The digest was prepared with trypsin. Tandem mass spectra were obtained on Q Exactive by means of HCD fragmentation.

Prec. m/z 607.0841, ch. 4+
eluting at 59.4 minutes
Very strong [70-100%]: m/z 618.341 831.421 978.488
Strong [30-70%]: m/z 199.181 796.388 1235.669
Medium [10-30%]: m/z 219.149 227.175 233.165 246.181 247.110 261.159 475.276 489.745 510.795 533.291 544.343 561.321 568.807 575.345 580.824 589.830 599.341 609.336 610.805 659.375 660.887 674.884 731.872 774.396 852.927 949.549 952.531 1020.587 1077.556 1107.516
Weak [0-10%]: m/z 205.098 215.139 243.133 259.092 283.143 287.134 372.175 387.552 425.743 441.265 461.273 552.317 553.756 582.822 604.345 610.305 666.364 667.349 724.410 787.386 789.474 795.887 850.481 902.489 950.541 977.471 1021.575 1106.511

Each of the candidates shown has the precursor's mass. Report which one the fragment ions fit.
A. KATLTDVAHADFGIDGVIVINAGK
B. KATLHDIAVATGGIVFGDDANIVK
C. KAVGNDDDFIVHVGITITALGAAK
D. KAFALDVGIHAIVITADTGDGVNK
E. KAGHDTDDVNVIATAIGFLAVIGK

Candidate B: KATLHDIAVATGGIVFGDDANIVK. Ion matches (b and y): 0 for A, 21 for B, 0 for C, 2 for D and 1 for E.

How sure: 99%
Matched peaks: 618.341 b(13) 2+ | 831.421 y(8) | 978.488 y(9) | 1235.669 b(13) | 674.884 b(14) 2+ | 774.396 y(7) | 580.824 b(12)-H2O 2+ | 510.795 b(10) 2+ | 589.830 b(12) 2+ | 949.549 b(9) | 609.336 b(13)-H2O 2+ | 475.276 b(9) 2+ | 489.745 y(9) 2+ | 659.375 y(6) | 544.343 y(5) | 561.321 b(11) 2+ | 1077.556 y(10) | 1020.587 b(10) | 246.181 y(2) | 552.317 b(11)-H2O 2+ | 850.481 b(8) | 425.743 b(8) 2+ | 666.364 b(6) | 205.098 internal FG | 724.410 b(15) 2+ | 287.134 internal ATGG | 215.139 internal TL